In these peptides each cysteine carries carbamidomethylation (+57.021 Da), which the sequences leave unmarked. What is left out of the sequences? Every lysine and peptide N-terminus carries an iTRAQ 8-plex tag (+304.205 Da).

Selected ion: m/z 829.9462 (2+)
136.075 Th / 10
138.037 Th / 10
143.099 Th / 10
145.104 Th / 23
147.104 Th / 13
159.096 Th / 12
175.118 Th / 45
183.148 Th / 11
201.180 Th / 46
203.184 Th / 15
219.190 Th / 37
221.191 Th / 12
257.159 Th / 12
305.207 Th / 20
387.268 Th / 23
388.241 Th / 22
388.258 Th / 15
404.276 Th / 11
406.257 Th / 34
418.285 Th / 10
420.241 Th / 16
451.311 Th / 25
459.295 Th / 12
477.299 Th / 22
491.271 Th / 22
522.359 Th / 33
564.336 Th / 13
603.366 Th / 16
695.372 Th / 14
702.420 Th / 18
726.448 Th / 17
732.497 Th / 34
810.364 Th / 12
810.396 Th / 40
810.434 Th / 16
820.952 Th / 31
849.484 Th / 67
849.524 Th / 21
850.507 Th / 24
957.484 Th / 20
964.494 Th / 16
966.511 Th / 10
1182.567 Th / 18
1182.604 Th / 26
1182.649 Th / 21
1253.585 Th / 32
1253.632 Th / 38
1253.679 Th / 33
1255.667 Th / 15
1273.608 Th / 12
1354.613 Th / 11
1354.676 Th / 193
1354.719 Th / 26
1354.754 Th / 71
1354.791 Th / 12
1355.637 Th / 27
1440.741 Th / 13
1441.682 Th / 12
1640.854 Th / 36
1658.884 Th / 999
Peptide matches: {"TASMDFVSELVR": "near certain"}
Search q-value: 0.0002
Peak annotations: {"1658.884": "p", "849.484": "y7", "175.118": "y1", "810.396": "b5", "1253.632": "y11", "406.257": "b1", "387.268": "y3", "477.299": "b2", "957.484": "b6", "1182.567": "y10", "702.420": "y6", "964.494": "y8", "695.372": "b4", "564.336": "b3", "459.295": "b2-H2O", "257.159": "y2-NH3"}

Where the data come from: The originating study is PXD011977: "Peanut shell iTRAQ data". The sample analysed here came from Arachis hypogaea. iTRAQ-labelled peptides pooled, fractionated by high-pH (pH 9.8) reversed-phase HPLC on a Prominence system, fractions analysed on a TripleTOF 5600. Conditions of this sample: run type: fraction series; material: shell; extract: high-pH reversed-phase peptide fraction; itraq channels: mixed treatment conditions. Peptides were produced with trypsin as the protease. Analysis was carried out on TripleTOF 5600.